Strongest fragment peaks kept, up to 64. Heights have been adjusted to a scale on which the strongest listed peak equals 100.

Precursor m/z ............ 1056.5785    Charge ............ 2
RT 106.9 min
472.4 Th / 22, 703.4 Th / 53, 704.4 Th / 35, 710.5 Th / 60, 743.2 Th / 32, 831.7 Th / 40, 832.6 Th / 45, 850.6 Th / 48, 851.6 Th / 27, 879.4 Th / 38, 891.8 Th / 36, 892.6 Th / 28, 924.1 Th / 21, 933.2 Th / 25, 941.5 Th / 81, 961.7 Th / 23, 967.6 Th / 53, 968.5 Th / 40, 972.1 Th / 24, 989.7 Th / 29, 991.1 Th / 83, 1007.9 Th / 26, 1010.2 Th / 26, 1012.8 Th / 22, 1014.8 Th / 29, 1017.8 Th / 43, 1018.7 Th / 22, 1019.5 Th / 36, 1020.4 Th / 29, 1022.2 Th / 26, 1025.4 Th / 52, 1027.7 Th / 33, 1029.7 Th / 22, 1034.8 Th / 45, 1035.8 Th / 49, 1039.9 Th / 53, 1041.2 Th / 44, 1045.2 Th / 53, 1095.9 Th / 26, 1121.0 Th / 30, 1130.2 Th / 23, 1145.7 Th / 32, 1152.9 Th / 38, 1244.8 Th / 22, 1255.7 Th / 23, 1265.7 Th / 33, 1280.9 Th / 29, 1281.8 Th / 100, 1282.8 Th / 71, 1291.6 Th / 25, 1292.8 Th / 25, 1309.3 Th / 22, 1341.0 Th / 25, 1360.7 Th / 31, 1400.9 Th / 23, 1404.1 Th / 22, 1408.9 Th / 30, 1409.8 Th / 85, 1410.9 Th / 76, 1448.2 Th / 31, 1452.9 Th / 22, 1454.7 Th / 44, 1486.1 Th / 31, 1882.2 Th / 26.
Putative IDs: {"[Carbamidomethyl]-IVANAAISAVQGEKPQFVVN": "40%", "none of these": "60%"}
Neutral mass: 2111.142 Da
Explained peaks:
472.4 Th / 22 "unknown", 703.4 Th / 53 "y6", 704.4 Th / 35 "unknown", 710.5 Th / 60 "b7", 743.2 Th / 32 "unknown", 831.7 Th / 40 "y7", 832.6 Th / 45 "unknown", 850.6 Th / 48 "b9-H2O", 851.6 Th / 27 "unknown", 879.4 Th / 38 "unknown", 891.8 Th / 36 "b17++", 892.6 Th / 28 "unknown", 924.1 Th / 21 "unknown", 933.2 Th / 25 "unknown", 941.5 Th / 81 "unknown", 961.7 Th / 23 "unknown", 967.6 Th / 53 "b10", 968.5 Th / 40 "b10 iso1", 972.1 Th / 24 "unknown", 989.7 Th / 29 "unknown", 991.1 Th / 83 "unknown", 1007.9 Th / 26 "unknown", 1010.2 Th / 26 "unknown", 1012.8 Th / 22 "unknown", 1014.8 Th / 29 "unknown", 1017.8 Th / 43 "y9", 1018.7 Th / 22 "y9 iso1", 1019.5 Th / 36 "unknown", 1020.4 Th / 29 "unknown", 1022.2 Th / 26 "unknown", 1025.4 Th / 52 "unknown", 1027.7 Th / 33 "unknown", 1029.7 Th / 22 "unknown", 1034.8 Th / 45 "unknown", 1035.8 Th / 49 "unknown", 1039.9 Th / 53 "unknown", 1041.2 Th / 44 "unknown", 1045.2 Th / 53 "unknown", 1095.9 Th / 26 "unknown", 1121.0 Th / 30 "unknown", 1130.2 Th / 23 "unknown", 1145.7 Th / 32 "y10", 1152.9 Th / 38 "unknown", 1244.8 Th / 22 "y11", 1255.7 Th / 23 "unknown", 1265.7 Th / 33 "unknown", 1280.9 Th / 29 "unknown", 1281.8 Th / 100 "b13", 1282.8 Th / 71 "b13 iso1", 1291.6 Th / 25 "unknown", 1292.8 Th / 25 "unknown", 1309.3 Th / 22 "unknown", 1341.0 Th / 25 "unknown", 1360.7 Th / 31 "unknown", 1400.9 Th / 23 "unknown", 1404.1 Th / 22 "unknown", 1408.9 Th / 30 "unknown", 1409.8 Th / 85 "b14", 1410.9 Th / 76 "b14 iso1", 1448.2 Th / 31 "unknown", 1452.9 Th / 22 "unknown", 1454.7 Th / 44 "unknown", 1486.1 Th / 31 "unknown", 1882.2 Th / 26 "unknown".

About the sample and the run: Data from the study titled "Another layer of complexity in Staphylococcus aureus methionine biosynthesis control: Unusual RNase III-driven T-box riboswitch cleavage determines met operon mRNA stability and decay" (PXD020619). Organism(s): Staphylococcus aureus subsp. aureus str. Newman. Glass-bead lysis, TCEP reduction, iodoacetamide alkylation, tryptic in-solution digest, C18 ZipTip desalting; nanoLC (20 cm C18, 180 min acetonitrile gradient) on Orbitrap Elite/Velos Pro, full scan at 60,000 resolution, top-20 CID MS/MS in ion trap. Sample details: strain: Newman; material: cells; medium: chemically defined medium without methionine; treatment: methionine addition after methionine deprivation; dose: 10 mM methionine; time: 240 min after methionine addition; method: Orbitrap Elite, label-free. Proteolysis: trypsin. Fragmented by CID. The fragment scans are low resolution (about ±0.5 m/z).